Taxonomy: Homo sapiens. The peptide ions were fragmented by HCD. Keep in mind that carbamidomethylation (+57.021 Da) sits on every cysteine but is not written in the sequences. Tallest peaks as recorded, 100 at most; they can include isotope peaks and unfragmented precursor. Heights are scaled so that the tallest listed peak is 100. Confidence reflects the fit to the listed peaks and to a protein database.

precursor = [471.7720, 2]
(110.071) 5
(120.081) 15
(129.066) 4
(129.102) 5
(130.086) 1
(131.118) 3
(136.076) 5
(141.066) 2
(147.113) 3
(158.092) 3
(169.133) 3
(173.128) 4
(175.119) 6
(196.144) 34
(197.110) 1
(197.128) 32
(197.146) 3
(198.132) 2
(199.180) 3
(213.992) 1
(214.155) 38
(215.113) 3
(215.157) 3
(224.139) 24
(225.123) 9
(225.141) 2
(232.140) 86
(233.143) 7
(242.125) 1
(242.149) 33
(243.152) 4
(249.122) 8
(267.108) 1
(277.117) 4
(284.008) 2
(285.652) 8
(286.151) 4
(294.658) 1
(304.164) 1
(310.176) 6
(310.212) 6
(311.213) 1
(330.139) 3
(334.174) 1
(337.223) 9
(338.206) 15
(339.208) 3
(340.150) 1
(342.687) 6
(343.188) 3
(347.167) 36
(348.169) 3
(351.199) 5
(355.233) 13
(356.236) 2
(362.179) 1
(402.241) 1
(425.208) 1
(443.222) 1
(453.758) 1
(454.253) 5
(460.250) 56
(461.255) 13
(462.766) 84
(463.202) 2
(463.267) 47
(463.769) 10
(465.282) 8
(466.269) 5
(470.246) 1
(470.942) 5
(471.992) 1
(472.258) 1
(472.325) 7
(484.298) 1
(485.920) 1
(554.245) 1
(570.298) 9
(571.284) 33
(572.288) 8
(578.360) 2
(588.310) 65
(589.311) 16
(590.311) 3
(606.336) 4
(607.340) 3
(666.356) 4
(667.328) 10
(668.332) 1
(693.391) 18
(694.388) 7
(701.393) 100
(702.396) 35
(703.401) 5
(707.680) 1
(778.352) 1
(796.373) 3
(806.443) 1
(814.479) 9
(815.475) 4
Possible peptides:
  QLLQIDGR 99%
Modified residues: none
Chemical formula: C40H71N13O13
Precursor mass error: +0.0 ppm
Backbone bonds with an ion: 7 of 7
Protein: Syntenin-2 (SDCBP2, Q9H190)
Protein positions: 151-158
Measured neutral mass: 941.529 Da
Residues the ladder does not order: none
Fragment annotation: y1-NH3+ at 158.092, y1+ at 175.119, a2+ at 214.155, y2-NH3+ at 215.113, a2+ iso1 at 215.157, b2-H2O+ at 224.139, b2-NH3+ at 225.123, b2-H2O+ iso1 at 225.141, y2+ at 232.140, y2+ iso1 at 233.143, b2+ at 242.149, b2+ iso1 at 243.152, y5-H2O++ at 285.652, y5-H2O++ iso1 at 286.151, y5++ at 294.658, y3-NH3+ at 330.139, b3-H2O+ at 337.223, b3-NH3+ at 338.206, b3-NH3+ iso1 at 339.208, y6-NH3++ at 342.687, y6-NH3++ iso1 at 343.188, y3+ at 347.167, y3+ iso1 at 348.169, y6++ at 351.199, b3+ at 355.233, b3+ iso1 at 356.236, y4-NH3+ at 443.222, y4+ at 460.250, y4+ iso1 at 461.255, prec-H2O++ at 462.766, prec-H2O++ iso1 at 463.267, prec-H2O++ iso2 at 463.769, b4-H2O+ at 465.282, b4-NH3+ at 466.269, y5-H2O+ at 570.298, y5-NH3+ at 571.284, y5-NH3+ iso1 at 572.288, b5-H2O+ at 578.360, y5+ at 588.310, y5+ iso1 at 589.311, y5+ iso2 at 590.311, b6-H2O+ at 693.391, b6-H2O+ iso1 at 694.388, y6+ at 701.393, y6+ iso1 at 702.396, y6+ iso2 at 703.401, y7+ at 814.479, y7+ iso1 at 815.475